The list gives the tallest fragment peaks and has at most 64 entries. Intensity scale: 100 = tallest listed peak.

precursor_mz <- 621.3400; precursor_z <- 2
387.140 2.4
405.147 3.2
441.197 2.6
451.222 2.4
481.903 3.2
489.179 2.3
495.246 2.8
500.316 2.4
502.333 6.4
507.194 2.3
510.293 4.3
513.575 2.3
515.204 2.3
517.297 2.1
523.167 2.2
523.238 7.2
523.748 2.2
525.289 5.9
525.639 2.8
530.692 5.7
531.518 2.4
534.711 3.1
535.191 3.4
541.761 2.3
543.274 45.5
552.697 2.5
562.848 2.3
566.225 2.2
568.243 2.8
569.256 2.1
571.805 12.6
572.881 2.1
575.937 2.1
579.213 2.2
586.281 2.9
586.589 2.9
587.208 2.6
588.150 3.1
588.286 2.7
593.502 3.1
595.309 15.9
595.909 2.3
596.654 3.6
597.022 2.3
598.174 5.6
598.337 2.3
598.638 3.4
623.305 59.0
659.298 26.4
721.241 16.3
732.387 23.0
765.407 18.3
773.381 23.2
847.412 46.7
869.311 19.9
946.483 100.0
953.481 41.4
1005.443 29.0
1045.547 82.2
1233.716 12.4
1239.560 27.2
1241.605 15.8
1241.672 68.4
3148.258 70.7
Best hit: VPVVDDDNKLK, secure, 99%
Modified residues: none | Molecular formula: C54H92N14O19 | Calculated monoisotopic mass: 1240.6663 Da | Share of listed intensity explained: 39% | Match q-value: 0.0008 | Source protein: Uncharacterized CBS domain protein (CD630_34650, Q180W2) | Taxon: Clostridioides difficile | Neutral mass: 1240.665 Da
Assignments: 502.33 y4, 510.29 b5, 571.81 y10^2, 732.39 y6, 847.41 y7, 946.48 y8, 1045.55 y9, 1241.67 p

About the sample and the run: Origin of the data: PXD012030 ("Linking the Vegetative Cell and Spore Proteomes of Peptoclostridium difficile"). The sample under study is from Clostridioides difficile 630. Sample conditions: strain: 630; method: 15N metabolic labelling; ZIC-HILIC fractionation; nanoLC FT-ICR MS/MS. Protein digestion was performed with trypsin.